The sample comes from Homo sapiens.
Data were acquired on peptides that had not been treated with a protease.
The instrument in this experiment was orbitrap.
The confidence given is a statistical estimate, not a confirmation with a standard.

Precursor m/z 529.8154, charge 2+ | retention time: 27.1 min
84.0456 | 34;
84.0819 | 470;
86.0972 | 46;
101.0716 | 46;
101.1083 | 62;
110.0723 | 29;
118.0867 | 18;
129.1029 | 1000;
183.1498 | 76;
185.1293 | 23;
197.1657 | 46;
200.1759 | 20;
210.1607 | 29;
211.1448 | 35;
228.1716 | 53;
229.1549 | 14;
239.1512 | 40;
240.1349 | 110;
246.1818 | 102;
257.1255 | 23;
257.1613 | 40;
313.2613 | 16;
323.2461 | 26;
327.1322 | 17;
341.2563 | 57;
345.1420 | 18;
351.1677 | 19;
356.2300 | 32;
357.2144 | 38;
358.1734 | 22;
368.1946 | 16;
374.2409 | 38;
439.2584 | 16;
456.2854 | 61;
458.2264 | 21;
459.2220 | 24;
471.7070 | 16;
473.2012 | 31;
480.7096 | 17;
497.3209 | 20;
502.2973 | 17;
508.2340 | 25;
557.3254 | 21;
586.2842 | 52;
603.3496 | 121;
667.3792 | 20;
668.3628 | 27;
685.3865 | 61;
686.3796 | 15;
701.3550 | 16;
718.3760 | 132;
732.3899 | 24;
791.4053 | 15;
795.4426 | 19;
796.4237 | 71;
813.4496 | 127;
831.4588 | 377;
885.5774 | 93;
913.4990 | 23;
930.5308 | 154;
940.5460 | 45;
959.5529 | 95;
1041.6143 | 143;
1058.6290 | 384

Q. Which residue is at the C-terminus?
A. The residue is valine (V).

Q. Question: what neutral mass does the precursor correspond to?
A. First m/z − 1.00728, then × 2: 1057.616 Da.

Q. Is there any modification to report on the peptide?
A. No, none.

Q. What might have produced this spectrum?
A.
* KVIDTQQKV (0.99)

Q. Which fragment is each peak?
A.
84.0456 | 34 [imm Q-NH3];
84.0819 | 470 [imm K-NH3];
86.0972 | 46 [imm L/I];
101.0716 | 46 [imm Q];
101.1083 | 62 [a1];
110.0723 | 29 [n/a];
118.0867 | 18 [y1];
129.1029 | 1000 [n/a];
183.1498 | 76 [n/a];
185.1293 | 23 [n/a];
197.1657 | 46 [n/a];
200.1759 | 20 [a2];
210.1607 | 29 [b2-H2O];
211.1448 | 35 [b2-NH3];
228.1716 | 53 [b2];
229.1549 | 14 [y2-NH3];
239.1512 | 40 [n/a];
240.1349 | 110 [n/a];
246.1818 | 102 [y2];
257.1255 | 23 [n/a];
257.1613 | 40 [n/a];
313.2613 | 16 [a3];
323.2461 | 26 [b3-H2O];
327.1322 | 17 [internal DTQ-H2O];
341.2563 | 57 [b3];
345.1420 | 18 [internal DTQ];
351.1677 | 19 [n/a];
356.2300 | 32 [y3-H2O];
357.2144 | 38 [y3-NH3];
358.1734 | 22 [internal TQQ];
368.1946 | 16 [n/a];
374.2409 | 38 [y3];
439.2584 | 16 [b4-NH3];
456.2854 | 61 [b4];
458.2264 | 21 [internal IDTQ];
459.2220 | 24 [n/a];
471.7070 | 16 [n/a];
473.2012 | 31 [internal DTQQ];
480.7096 | 17 [n/a];
497.3209 | 20 [n/a];
502.2973 | 17 [y4];
508.2340 | 25 [n/a];
557.3254 | 21 [b5];
586.2842 | 52 [n/a];
603.3496 | 121 [y5];
667.3792 | 20 [b6-H2O];
668.3628 | 27 [b6-NH3];
685.3865 | 61 [b6];
686.3796 | 15 [n/a];
701.3550 | 16 [y6-NH3];
718.3760 | 132 [y6];
732.3899 | 24 [n/a];
791.4053 | 15 [n/a];
795.4426 | 19 [b7-H2O];
796.4237 | 71 [b7-NH3];
813.4496 | 127 [b7];
831.4588 | 377 [y7];
885.5774 | 93 [n/a];
913.4990 | 23 [y8-NH3];
930.5308 | 154 [y8];
940.5460 | 45 [n/a];
959.5529 | 95 [n/a];
1041.6143 | 143 [n/a];
1058.6290 | 384 [p]

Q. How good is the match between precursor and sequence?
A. The theoretical value, m/z 529.8139, yields a relative error of +2.9 ppm.

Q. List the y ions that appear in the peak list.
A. y1, y2, y3, y4, y5, y6, y7 and y8.

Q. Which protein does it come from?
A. Prefoldin subunit 1 (PFDN1, O60925), residues 19 to 27.